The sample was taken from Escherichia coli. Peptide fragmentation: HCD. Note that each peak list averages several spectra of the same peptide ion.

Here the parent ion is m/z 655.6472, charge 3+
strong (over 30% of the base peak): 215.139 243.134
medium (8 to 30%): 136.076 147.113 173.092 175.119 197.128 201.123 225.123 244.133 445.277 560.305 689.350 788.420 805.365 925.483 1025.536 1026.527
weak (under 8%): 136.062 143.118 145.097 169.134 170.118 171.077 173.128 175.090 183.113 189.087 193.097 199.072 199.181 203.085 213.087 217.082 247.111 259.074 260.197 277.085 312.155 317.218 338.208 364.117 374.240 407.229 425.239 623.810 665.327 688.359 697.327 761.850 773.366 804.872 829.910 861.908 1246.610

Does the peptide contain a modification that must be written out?
Affirmative: oxidation on M6 and deamidation on N13.

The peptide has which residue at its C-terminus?
Residue: lysine (K).

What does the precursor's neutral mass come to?
1963.920 Da. Working: subtract the proton mass 1.00728 from the m/z, then multiply by 3.

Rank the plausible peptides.
1) EILSEM[Oxidation]GYTHVEN[Deamidated]AGGLK (prob. 99%)

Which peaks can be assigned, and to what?
136.076 -> imm Y, 147.113 -> y_1, 173.128 -> LS-CO internal, 183.113 -> LS-H2O internal, 189.087 -> SE-CO internal, 199.072 -> SE-H2O internal, 201.123 -> LS internal, 215.139 -> a_2, 217.082 -> SE internal, 225.123 -> b_2-H2O, 243.134 -> b_2, 244.133 -> b_2 13C, 259.074 -> EM[Oxidation]-H2O internal, 260.197 -> y_2, 277.085 -> EM[Oxidation] internal, 317.218 -> y_3, 338.208 -> b_3-H2O, 364.117 -> SEM[Oxidation] internal, 374.240 -> y_4, 425.239 -> b_4-H2O, 445.277 -> y_5, 560.305 -> y_6, 623.810 -> y_12^2, 665.327 -> y_13-CH4SO^2, 689.350 -> y_7, 697.327 -> y_13^2, 761.850 -> y_14^2, 773.366 -> y_15-CH4SO^2, 788.420 -> y_8, 805.365 -> y_15^2, 829.910 -> y_16-CH4SO^2, 861.908 -> y_16^2, 925.483 -> y_9, 1026.527 -> y_10, 1246.610 -> y_12